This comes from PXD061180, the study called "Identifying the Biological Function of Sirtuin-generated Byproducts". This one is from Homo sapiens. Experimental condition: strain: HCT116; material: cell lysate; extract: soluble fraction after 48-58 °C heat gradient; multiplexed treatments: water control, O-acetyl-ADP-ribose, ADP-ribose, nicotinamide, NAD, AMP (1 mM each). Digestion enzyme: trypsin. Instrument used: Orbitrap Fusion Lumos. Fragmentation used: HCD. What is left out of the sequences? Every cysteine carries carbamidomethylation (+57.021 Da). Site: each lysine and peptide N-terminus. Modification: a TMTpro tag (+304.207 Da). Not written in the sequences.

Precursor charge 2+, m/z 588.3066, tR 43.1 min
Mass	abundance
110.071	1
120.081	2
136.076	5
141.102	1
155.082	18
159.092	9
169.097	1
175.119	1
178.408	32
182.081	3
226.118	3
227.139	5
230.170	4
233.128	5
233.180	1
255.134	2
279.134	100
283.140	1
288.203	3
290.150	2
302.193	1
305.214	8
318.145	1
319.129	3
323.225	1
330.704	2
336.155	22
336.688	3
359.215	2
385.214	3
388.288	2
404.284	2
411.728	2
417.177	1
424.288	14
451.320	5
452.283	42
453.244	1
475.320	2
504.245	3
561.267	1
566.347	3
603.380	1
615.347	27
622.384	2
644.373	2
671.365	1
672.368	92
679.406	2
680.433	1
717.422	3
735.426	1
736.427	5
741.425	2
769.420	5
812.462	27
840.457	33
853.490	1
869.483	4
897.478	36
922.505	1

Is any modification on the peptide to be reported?
No, none.

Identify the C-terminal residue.
Y (tyrosine).

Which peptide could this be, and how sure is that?
FYGPAGPY, probability 99%

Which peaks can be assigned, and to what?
{"immonium F": 120.081, "immonium Y": 136.076, "internal PA-CO": 141.102, "internal GP": 155.082, "internal PA": 169.097, "y1+": 182.081, "internal GPA": 226.118, "y2+": 279.134, "internal GPAG": 283.140, "intact tag": 305.214, "y3-H2O+": 318.145, "y3+": 336.155, "a1+": 424.288, "b1+": 452.283, "y5+": 504.245, "y6+": 561.267, "b2+": 615.347, "a3+": 644.373, "b3+": 672.368, "a4+": 741.425, "b4+": 769.420, "a5+": 812.462, "b5+": 840.457, "a6+": 869.483, "b6+": 897.478}

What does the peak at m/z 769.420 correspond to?
Peak m/z 769.420 -> b4+: the first 4 residues (FYGP), charge 1+.

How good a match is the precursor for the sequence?
m/z (calc) = 588.3065; error = +0.3 ppm.

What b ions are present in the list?
b1, b2, b3, b4, b5 and b6.